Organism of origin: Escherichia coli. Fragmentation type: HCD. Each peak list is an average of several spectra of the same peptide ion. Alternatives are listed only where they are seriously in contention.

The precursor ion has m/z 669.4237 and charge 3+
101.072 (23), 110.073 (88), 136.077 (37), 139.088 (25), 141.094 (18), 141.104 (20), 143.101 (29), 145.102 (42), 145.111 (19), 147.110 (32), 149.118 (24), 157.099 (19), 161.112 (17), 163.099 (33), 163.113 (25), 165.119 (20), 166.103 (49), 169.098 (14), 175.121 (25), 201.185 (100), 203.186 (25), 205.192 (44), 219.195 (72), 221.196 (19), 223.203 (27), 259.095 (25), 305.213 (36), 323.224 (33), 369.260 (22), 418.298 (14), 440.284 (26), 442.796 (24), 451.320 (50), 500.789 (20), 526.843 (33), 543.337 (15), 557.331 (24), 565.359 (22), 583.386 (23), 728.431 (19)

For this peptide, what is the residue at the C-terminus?
The residue is lysine (K).

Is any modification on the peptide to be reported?
Yep: an iTRAQ 8-plex tag on the N-terminus, an iTRAQ 8-plex tag on K1 and an iTRAQ 8-plex tag on K10.

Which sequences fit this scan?
  [iTRAQ8plex]-K[iTRAQ8plex]FPAIIYGGK[iTRAQ8plex]	very high, 99%

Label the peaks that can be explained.
y1 at 451.32 | imm Y at 136.08 | intact tag at 305.21 | b4++ at 526.84 | b2++ at 442.80 | b5++ at 583.39 | b1++ at 369.26 | y3 at 565.36 | y4 at 728.43

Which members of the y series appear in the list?
y1, y3 and y4.